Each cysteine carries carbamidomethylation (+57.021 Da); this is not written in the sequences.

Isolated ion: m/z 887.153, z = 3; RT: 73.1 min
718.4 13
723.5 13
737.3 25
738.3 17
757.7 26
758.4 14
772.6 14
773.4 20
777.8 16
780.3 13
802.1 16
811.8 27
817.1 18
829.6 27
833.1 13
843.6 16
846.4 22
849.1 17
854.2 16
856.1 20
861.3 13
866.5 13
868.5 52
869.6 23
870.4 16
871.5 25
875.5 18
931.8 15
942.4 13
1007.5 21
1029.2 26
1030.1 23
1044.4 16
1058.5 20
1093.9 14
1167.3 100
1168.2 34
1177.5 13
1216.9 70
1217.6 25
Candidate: NLVFEGDLVLITKGDAGAQGGTNTLR
Match confidence: 0.90
PTMs: none
Share of listed intensity explained: 31%
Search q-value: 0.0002
Measured neutral mass: 2658.437 Da
Order not fixed by the main ion series: N1-L2, G6-L10, I11-A16, G17-A18, G20-R26
Peak labels:
y7 718.4
b7-NH3 758.4
y16++ 780.3
b16++ 843.6
y8 846.4
y21++ 1029.2
y22++ 1093.9
y23++ 1167.3
y24++ 1216.9

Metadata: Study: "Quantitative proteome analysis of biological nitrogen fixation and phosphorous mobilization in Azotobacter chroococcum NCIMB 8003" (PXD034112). Experimental condition: organism: Azotobacter chroococcum; strain: NCIMB 8003; material: cells. Cleaved with trypsin. Instrument: Orbitrap Fusion, CID. Fragment tolerance: 0.5 m/z.